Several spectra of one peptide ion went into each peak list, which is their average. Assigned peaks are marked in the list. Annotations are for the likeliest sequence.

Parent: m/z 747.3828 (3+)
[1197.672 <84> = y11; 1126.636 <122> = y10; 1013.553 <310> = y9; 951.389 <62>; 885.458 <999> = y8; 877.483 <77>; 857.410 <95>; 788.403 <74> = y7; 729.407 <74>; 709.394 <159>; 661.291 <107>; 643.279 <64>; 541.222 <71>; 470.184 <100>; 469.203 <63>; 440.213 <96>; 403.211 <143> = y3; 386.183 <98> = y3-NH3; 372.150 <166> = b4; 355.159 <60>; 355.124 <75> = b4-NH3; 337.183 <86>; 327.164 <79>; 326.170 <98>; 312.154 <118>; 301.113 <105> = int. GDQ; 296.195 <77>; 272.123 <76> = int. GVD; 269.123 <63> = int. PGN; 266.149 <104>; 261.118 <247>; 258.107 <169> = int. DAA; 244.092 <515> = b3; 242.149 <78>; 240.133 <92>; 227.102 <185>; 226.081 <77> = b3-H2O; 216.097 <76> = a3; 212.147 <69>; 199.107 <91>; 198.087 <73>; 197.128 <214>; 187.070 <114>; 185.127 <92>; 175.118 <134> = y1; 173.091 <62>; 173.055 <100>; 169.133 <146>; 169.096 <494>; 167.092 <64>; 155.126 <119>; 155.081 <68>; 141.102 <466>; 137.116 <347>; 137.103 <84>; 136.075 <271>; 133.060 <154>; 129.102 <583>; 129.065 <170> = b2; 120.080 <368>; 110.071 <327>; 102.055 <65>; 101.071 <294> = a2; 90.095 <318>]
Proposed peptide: AGDQIQ(deam)SGVDAAIKPGNTLPMR
How sure: 85%
Other candidates: AGDQ(deam)IQSGVDAAIKPGNTLPMR 10%
Modifications: deamidation on Q6; Chemical formula: C94H158N28O33S; Bonds covered: 10 of 21; Protein: Large ribosomal subunit protein uL2 (rplB, P60422); Residues: 112-133; Residues whose order the peaks leave open: A1-G2, I5-A11, G16-L19, P20-M21

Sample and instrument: Sample species: Escherichia coli. Fragmentation used: HCD.